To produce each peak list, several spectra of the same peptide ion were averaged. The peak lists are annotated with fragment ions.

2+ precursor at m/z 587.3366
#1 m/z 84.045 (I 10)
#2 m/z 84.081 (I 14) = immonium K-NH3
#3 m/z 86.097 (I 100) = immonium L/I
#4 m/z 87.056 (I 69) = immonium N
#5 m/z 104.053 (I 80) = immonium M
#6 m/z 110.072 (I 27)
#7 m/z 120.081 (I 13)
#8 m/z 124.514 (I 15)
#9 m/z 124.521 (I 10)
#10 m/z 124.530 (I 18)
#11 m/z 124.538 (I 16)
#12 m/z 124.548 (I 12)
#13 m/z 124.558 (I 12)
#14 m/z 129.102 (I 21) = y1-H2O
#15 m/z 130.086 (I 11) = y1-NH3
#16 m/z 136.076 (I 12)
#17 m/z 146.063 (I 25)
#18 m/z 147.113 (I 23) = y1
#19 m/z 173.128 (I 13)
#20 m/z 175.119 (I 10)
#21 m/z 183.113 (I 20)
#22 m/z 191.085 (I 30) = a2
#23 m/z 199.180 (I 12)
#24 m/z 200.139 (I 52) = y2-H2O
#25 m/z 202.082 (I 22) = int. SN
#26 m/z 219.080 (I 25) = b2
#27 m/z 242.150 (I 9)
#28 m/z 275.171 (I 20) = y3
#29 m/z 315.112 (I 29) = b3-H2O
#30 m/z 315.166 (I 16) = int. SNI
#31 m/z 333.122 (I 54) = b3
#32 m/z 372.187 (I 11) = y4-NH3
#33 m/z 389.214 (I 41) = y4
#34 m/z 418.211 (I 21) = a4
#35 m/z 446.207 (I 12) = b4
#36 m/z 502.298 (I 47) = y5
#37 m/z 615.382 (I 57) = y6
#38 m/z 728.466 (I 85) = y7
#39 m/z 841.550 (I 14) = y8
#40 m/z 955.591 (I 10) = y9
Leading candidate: MSNILIINGAK
How sure: very high
Could also be: -
Mods: none; Chemical formula: C51H92N14O15S; Share of listed intensity explained: 79%; Bonds covered: 8 of 10; Protein match: NADPH:quinone oxidoreductase MdaB (mdaB, P0AEY5); Residues: 1-11

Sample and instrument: The sample was prepared from Escherichia coli. Fragmentation method: HCD.